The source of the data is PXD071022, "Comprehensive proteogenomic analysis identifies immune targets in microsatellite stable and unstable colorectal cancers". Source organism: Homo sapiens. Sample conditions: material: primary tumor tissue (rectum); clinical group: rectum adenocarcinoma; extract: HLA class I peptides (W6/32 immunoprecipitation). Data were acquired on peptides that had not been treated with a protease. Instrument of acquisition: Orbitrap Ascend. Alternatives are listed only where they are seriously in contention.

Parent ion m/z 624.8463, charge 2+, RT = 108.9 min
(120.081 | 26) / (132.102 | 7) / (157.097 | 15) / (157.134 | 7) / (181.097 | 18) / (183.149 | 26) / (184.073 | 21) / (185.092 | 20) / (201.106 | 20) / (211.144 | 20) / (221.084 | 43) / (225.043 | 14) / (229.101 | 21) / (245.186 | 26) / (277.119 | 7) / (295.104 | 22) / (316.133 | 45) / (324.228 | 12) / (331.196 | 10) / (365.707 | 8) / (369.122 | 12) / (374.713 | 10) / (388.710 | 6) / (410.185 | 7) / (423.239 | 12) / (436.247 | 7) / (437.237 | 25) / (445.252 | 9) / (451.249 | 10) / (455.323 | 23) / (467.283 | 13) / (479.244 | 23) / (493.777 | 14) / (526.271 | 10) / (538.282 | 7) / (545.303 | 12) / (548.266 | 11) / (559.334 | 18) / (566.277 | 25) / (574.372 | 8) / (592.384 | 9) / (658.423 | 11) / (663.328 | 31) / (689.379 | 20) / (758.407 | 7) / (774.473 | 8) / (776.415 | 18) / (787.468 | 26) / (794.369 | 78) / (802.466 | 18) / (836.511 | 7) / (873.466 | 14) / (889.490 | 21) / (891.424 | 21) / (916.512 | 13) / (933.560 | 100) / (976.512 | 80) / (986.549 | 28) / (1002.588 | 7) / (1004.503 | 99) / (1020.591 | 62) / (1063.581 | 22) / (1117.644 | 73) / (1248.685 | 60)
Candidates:
1. MPSPIMHPLIL (confidence 0.99)
Monoisotopic mass: 1247.6770 Da
Matched intensity: 63%
Source protein: Transcription factor ETV6 (ETV6, P41212)
Species: Homo sapiens
Precursor neutral mass: 1247.678 Da
Order taken from the database: none
Peak annotations: 933.560 = y(8), 1004.503 = b(9), 976.512 = a(9), 794.369 = b(7), 1117.644 = y(10), 1020.591 = y(9), 1248.685 = precursor, 316.133 = b(3), 663.328 = PSPIMH internal, 183.149 = PI-CO internal, 245.186 = y(2), 455.323 = y(4), 479.244 = PIMH internal, 229.101 = b(2), 891.424 = b(8), 689.379 = PIMHPL internal, 185.092 = PS internal, 201.106 = a(2), 211.144 = PI internal, 157.097 = PS-CO internal, 467.283 = y(8)++, 324.228 = PLI internal, 526.271 = b(5), 592.384 = y(5), 1002.588 = y(9)-H2O, 836.511 = y(7), 132.102 = y(1)